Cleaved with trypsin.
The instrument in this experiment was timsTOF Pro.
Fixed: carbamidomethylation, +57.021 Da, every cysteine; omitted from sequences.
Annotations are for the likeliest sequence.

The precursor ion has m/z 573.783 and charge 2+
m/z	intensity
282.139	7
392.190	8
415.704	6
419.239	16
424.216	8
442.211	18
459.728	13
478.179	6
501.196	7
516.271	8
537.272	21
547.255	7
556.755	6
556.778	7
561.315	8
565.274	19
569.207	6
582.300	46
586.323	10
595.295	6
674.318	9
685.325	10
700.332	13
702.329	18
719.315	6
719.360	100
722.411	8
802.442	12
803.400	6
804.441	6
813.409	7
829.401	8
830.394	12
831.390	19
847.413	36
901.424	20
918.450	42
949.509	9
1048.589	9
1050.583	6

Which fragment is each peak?
282.139: b3-H2O
419.239: y3
459.728: y7(2+)
516.271: y8(2+)
547.255: b5-H2O
582.300: y4
702.329: y5-NH3
719.360: y5
830.394: y6-NH3
847.413: y6
901.424: y7-NH3
918.450: y7

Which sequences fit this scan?
  DLAQHYLMR: confident, 99%

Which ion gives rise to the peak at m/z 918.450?
The signal at m/z 918.450 corresponds to y7, namely the last 7 residues (AQHYLMR), charge 1+.